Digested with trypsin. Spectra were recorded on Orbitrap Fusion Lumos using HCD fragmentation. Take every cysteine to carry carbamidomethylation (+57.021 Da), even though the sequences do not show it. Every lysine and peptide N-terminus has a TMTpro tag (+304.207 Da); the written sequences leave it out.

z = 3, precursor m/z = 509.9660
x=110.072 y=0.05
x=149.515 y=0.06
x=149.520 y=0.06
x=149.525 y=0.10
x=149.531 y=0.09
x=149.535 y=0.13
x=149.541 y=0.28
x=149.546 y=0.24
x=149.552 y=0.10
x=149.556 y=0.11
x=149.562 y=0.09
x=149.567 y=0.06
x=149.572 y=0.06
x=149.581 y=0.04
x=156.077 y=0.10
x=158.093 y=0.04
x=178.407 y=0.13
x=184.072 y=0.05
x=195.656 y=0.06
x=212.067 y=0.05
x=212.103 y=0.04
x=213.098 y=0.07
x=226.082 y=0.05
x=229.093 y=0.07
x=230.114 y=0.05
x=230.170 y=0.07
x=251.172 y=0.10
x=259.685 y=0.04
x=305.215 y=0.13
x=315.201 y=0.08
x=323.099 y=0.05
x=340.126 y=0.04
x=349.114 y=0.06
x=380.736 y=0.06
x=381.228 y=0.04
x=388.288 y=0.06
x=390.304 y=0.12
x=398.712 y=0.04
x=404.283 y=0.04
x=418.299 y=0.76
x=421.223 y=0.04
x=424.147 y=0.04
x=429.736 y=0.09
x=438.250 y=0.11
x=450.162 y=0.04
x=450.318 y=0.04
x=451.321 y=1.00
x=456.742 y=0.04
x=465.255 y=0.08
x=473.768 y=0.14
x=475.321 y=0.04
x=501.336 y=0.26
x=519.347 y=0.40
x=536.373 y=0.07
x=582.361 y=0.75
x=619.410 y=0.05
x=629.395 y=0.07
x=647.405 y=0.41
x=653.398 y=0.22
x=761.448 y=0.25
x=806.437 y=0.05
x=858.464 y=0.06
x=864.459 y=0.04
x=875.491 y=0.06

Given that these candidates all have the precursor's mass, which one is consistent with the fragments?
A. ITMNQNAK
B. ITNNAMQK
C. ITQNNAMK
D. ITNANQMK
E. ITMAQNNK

C: ITQNNAMK.

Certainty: 99%
Peaks accounted for:
212.103: internal TQ-H2O
229.093: internal NN
230.114: internal TQ
305.215: cleaved tag
390.304: a1
418.299: b1
451.321: y1
501.336: b2-H2O
519.347: b2
582.361: y2
619.410: a3
629.395: b3-H2O
647.405: b3
653.398: y3
761.448: b4
858.464: b5-NH3
864.459: y5-NH3
875.491: b5